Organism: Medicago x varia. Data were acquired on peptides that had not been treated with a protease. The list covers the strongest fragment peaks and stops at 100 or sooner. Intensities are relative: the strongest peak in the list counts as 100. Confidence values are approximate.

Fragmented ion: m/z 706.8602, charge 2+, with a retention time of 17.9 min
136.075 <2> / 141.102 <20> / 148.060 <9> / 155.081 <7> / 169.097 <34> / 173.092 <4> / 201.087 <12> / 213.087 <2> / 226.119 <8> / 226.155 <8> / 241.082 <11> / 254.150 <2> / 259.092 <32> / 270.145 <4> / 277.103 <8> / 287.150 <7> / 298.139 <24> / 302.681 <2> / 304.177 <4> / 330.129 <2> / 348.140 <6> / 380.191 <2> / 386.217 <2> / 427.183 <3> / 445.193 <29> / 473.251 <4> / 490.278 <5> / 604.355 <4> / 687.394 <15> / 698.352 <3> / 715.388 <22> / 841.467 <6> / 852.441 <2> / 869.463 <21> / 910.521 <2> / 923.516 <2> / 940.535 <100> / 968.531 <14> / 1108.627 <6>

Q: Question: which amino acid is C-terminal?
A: Residue: glutamate (E).

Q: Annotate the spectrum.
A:
940.535 → a9
259.092 → y2-18
445.193 → y4
298.139 → internal-PAE
715.388 → b6
869.463 → b8
687.394 → a6
968.531 → b9
148.060 → y1
277.103 → y2
287.150 → b2-17
841.467 → a8
348.140 → y3
490.278 → b4
473.251 → b4-17
304.177 → b2
427.183 → y4-18
698.352 → parent-17^2
386.217 → b3-17
330.129 → y3-18
254.150 → internal-PGV
380.191 → internal-PQPG
852.441 → b8-17

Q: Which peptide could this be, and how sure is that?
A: FRVSPQPGVPAEE - confident

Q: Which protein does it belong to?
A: Ribulose bisphosphate carboxylase large chain (rbcL, P04991, Medicago sativa), residues 40 to 52; the same sequence is also encoded elsewhere (other genes: 8).

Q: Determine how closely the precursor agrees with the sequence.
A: Theoretical m/z 706.8621; mass error -2.6 ppm.